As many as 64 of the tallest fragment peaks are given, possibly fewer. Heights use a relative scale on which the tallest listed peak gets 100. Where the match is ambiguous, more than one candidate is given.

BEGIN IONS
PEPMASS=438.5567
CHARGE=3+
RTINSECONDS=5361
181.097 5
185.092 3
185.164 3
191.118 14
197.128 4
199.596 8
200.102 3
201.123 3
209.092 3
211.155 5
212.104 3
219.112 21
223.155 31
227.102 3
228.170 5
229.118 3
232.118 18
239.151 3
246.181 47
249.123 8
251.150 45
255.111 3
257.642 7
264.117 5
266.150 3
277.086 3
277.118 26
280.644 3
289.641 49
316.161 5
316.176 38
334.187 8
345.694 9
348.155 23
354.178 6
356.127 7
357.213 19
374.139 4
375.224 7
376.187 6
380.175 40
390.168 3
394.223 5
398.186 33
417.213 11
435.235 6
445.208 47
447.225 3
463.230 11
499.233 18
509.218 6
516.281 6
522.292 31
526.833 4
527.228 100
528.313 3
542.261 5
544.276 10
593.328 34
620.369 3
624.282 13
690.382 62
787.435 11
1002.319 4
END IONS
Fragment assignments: {"246.181": "y2 +VK", "375.224": "y3 +E", "522.292": "y4 +F", "593.328": "y5 +A", "690.382": "y6 +P", "345.694": "y6²⁺", "787.435": "y7 +P", "394.223": "y7²⁺", "251.150": "b2 +HI", "398.186": "b3 +M(+15.99)", "199.596": "b3²⁺", "527.228": "b4 +E", "264.117": "b4²⁺", "624.282": "b5 +P", "228.170": "y2-H2O", "357.213": "y3-H2O", "334.187": "b3-CH4SO", "380.175": "b3-H2O", "463.230": "b4-CH4SO", "509.218": "b4-H2O", "255.111": "b4-H2O²⁺", "223.155": "a2", "499.233": "a4", "191.118": "AF-CO internal", "201.123": "EV-CO internal", "209.092": "EP-H2O internal", "219.112": "AF internal", "227.102": "EP internal", "229.118": "EV internal", "249.123": "FE-CO internal", "266.150": "PPA internal", "277.086": "M(+15.99)E internal", "277.118": "FE internal", "348.155": "AFE internal", "356.127": "M(+15.99)EP-H2O internal", "374.139": "M(+15.99)EP internal", "376.187": "FEV internal", "390.168": "IM(+15.99)E internal", "445.208": "PAFE internal", "447.225": "AFEV internal", "542.261": "PPAFE internal", "544.276": "PAFEV internal"}
Best hit: HIM(+15.99)EPPAFEVK
Confidence in the match: firm
Competing matches: none
Calculated monoisotopic mass: 1312.6486 Da; Backbone bonds with an ion: 8 of 10; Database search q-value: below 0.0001; Species: Chlorobaculum tepidum

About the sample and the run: The sample material stems from Chlorobaculum tepidum TLS. Conditions of this sample: material: whole cell lysate; time: 40 hours post incubation. Proteolytic enzyme: trypsin. Peptide fragmentation: HCD.